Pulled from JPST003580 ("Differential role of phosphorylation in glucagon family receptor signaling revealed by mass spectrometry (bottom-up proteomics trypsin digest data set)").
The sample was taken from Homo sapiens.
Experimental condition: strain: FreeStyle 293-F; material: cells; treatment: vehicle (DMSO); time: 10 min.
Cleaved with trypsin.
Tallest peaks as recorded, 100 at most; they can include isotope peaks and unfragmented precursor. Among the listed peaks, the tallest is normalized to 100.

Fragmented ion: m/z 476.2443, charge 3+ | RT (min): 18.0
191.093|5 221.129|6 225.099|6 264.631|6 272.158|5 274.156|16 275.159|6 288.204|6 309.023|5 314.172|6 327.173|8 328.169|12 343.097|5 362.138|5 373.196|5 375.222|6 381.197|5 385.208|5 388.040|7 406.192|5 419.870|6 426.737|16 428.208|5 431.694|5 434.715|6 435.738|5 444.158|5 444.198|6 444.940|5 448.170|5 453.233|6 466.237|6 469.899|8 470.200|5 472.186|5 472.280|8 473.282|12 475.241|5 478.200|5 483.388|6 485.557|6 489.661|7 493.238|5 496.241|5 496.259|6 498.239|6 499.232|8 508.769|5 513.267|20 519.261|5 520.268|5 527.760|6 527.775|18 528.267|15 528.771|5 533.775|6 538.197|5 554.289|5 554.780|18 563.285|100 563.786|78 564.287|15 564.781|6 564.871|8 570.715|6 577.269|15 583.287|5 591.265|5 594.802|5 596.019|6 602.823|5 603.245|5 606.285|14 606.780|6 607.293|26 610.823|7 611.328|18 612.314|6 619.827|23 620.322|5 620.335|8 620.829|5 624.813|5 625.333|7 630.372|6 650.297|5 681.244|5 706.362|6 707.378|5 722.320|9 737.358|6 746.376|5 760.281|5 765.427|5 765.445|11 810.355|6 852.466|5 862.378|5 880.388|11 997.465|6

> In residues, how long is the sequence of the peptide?
Residues: 12.

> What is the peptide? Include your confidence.
[Carbamidomethyl]-MIASDSHRPEVK
Estimated probability: 0.85

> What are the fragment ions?
375.22 -> y3 +EVK, 472.28 -> y4 +P, 765.45 -> y6 +HR, 852.47 -> y7 +S, 426.74 -> y7²⁺, 527.76 -> y9²⁺ +SD, 563.29 -> y10²⁺ +A, 619.83 -> y11²⁺ +I, 373.20 -> b3 +[Carbamidomethyl]-MIA, 591.27 -> b10²⁺, 519.26 -> y9-NH3²⁺, 554.29 -> y10-H2O²⁺, 554.78 -> y10-NH3²⁺, 610.82 -> y11-H2O²⁺, 274.16 -> a2, 272.16 -> IAS internal, 381.20 -> SHR internal, 275.16 -> a2 M+1, 563.79 -> y10²⁺ M+1, 564.29 -> y10²⁺ M+2

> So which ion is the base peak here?
m/z 563.285 is due to y10²⁺, that is, the last 10 residues (ASDSHRPEVK), charge 2+.

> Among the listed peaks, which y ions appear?
y3, y4, y6, y7, y9, y10 and y11.